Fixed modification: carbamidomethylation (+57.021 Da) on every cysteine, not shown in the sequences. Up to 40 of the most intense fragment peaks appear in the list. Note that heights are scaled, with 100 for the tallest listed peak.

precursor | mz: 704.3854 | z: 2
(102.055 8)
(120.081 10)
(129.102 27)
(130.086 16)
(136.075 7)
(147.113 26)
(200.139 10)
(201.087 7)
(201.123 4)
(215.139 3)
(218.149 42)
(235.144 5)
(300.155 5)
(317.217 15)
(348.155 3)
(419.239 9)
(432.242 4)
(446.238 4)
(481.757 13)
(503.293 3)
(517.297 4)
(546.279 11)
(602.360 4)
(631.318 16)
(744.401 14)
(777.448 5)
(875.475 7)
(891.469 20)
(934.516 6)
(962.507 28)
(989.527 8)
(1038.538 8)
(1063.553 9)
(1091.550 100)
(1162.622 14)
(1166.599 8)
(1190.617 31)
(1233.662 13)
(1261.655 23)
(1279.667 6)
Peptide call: VYRPDLFAEVAK
Posterior probability: 0.99
Mods: none
Mass error: +0.3 ppm
Explained intensity: 92%
Residues whose order the peaks leave open: V1-R3, P4-D5
Fragment matches: 102.06 is E immonium, 120.08 is F immonium, 129.10 is y(1)-H2O, 130.09 is y(1)-NH3, 136.08 is Y immonium, 147.11 is y(1), 200.14 is y(2)-H2O, 201.09 is internal AE, 201.12 is y(2)-NH3, 218.15 is y(2), 235.14 is a(2), 300.16 is internal AEV, 317.22 is y(3), 348.16 is internal FAE, 419.24 is b(3), 446.24 is b(7)^2+, 481.76 is b(8)^2+, 517.30 is y(5), 546.28 is b(9)^2+, 631.32 is b(5), 744.40 is b(6), 777.45 is y(7), 891.47 is b(7), 934.52 is a(8), 962.51 is b(8), 989.53 is y(9), 1063.55 is a(9), 1091.55 is b(9), 1162.62 is a(10), 1190.62 is b(10), 1233.66 is a(11), 1261.66 is b(11)

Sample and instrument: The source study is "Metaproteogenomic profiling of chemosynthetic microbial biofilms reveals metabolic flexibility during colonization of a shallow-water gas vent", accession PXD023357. The sample: organism: microbial mat metagenome (Epsilon- and Gammaproteobacteria); material: filamentous microbial biofilm; setting: shallow-water marine gas vent, about 3 m depth; extract: total protein, Laemmli buffer and urea, in-gel trypsin digest; method: label-free nanoLC-MS/MS, C18, Q Exactive HF, data-dependent acquisition. Protease: trypsin.